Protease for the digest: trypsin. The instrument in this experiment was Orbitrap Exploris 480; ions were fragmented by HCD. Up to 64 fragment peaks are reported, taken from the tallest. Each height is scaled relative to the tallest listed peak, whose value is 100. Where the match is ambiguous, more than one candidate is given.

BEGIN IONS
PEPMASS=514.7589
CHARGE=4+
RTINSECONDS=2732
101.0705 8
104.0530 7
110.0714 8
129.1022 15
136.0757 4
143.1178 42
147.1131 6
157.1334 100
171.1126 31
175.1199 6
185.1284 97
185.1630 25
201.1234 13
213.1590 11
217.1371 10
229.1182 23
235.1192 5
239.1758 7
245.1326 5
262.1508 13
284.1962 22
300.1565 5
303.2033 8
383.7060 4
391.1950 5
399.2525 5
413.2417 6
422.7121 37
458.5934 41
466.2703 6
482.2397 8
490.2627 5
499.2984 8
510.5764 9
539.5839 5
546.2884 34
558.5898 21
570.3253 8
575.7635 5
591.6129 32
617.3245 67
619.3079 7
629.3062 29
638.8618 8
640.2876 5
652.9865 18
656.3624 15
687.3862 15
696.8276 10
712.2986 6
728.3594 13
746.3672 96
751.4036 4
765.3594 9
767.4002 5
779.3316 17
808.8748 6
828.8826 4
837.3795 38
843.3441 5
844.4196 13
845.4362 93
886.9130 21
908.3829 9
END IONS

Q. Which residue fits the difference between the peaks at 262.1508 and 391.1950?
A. A gap of 129.0442 fits glutamate (E), residue mass 129.0426.

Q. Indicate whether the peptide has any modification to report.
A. Reportable modification: yes; carbamidomethylation on C13.

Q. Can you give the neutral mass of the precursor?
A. The expression (m/z − 1.00728) × 4 evaluates to 2055.006 Da.

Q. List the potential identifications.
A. VALVGSHLENKEC[Carbamidomethyl]EVESR 99%

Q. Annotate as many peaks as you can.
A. immonium H 110.0714 | a2 143.1178 | b2 171.1126 | y1 175.1199 | y2 262.1508 | b3 284.1962 | y3 391.1950 | y4 490.2627 | y12³⁺ 510.5764 | y13³⁺ 539.5839 | y14³⁺ 558.5898 | y9²⁺ 575.7635 | y15³⁺ 591.6129 | y5 619.3079 | y16³⁺ 629.3062 | y10²⁺ 640.2876 | y17³⁺ 652.9865 | y11²⁺ 696.8276 | y12²⁺ 765.3594 | y6 779.3316 | y13²⁺ 808.8748 | y14-NH3²⁺ 828.8826 | y14²⁺ 837.3795 | y15²⁺ 886.9130 | y7 908.3829
Likely co-fragmented peptide: ALVEAGADGVK (2+, m/z 515.28): y1 147.1131 | b2 185.1284 | y3 303.2033 | b4 413.2417 | y6 546.2884 | y7 617.3245 | y8 746.3672 | y9 845.4362